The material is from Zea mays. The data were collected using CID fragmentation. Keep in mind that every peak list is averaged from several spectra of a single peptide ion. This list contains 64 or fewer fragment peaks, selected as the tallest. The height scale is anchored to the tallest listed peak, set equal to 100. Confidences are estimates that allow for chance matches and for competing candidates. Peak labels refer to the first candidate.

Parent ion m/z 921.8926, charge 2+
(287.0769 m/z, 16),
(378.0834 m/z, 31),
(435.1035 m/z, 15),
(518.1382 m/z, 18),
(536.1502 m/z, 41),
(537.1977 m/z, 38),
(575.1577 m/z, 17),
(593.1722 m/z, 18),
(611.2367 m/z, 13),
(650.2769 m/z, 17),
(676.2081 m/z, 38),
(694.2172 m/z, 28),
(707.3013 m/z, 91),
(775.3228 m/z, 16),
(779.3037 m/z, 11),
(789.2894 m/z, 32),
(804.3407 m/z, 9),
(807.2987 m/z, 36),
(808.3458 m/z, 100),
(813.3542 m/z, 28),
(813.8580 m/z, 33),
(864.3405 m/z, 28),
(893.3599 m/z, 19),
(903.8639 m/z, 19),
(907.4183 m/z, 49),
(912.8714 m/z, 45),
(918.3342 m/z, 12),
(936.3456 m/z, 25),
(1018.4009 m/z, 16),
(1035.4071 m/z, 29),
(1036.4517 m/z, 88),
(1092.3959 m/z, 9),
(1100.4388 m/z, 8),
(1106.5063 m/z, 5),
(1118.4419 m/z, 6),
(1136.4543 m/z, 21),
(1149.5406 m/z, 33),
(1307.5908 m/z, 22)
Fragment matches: y4 = 537.1977, y5 +L = 650.2769, y6 +G = 707.3013, y7 +T = 808.3458, y8 +V = 907.4183, y9 +E = 1036.4517, y10 +I = 1149.5406, y12 +GT = 1307.5908, y15^2 +C[Carbamidomethyl]GT = 813.3542, y16^2 +C[Carbamidomethyl] = 893.3599, b3 +GC[Carbamidomethyl]C[Carbamidomethyl] = 378.0834, b4 +G = 435.1035, b5 +T = 536.1502, b6 +G = 593.1722, b7 +T = 694.2172, b8 +I = 807.2987, b9 +E = 936.3456, b10 +V = 1035.4071, b11 +T = 1136.4543, y15-18^2 = 804.3407, b5-18 = 518.1382, b6-18 = 575.1577, b7-18 = 676.2081, b8-18 = 789.2894, b9-18 = 918.3342, b11-18 = 1118.4419, a8 = 779.3037, precursor-18^2 = 912.8714, y15^2 isotope = 813.8580
Peptide call: GC[Carbamidomethyl]C[Carbamidomethyl]GTGTIEVTGLC[Carbamidomethyl]DSR [very strong, 99%]
Calculated monoisotopic mass: 1841.7706 Da; Share of listed intensity explained: 88%; Order not fixed by the main ion series: C14-R17